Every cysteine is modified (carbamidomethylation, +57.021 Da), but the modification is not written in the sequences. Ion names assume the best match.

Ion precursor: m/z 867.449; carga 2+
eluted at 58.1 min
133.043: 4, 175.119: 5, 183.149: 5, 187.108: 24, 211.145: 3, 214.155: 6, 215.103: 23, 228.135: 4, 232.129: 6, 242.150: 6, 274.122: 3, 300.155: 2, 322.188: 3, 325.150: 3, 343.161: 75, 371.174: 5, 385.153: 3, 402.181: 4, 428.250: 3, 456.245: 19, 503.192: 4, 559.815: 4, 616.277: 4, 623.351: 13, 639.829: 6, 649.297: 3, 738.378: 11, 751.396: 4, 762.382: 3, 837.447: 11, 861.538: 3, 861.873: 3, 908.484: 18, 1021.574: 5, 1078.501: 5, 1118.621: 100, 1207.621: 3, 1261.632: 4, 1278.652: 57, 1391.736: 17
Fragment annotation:
| m/z | ion |
|---|---|
| 175.119 | y1 |
| 322.188 | y2 |
| 623.351 | y5 |
| 738.378 | y6 |
| 837.447 | y7 |
| 908.484 | y8 |
| 1021.574 | y9 |
| 1118.621 | y10 |
| 559.815 | y10++ |
| 1278.652 | y11 |
| 639.829 | y11++ |
| 1391.736 | y12 |
| 215.103 | b2 |
| 343.161 | b3 |
| 456.245 | b4 |
| 616.277 | b5 |
| 1261.632 | y11-NH3 |
| 751.396 | y13-H2O++ |
| 325.150 | b3-H2O |
| 187.108 | a2 |
| 428.250 | a4 |
| 183.149 | int PI-CO |
| 211.145 | int PI |
| 214.155 | int QI-CO |
| 228.135 | int VQ |
| 242.150 | int QI |
| 274.122 | int IC |
| 371.174 | int ICP |
| 402.181 | int QIC |
| 133.043 | immonium C(cam) |
Interpretation: DVQICPIAVDTTVFR - 99%
Molecular formula: C76H124N20O24S
Calculated mass: 1732.8818 Da
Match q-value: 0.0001

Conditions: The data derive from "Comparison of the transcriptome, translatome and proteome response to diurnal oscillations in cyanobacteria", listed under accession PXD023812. Sample organism: Synechocystis sp. PCC 6803 substr. GT-I. Sample details: strain: PCC 6803 substrain GT-I; material: cells; medium: BG-11; setting: turbidostat photobioreactor, artificial day-night light regime, 7% CO2. Protease for the digest: trypsin. The mass spectrometer used was Q Exactive HF, with HCD as the fragmentation method.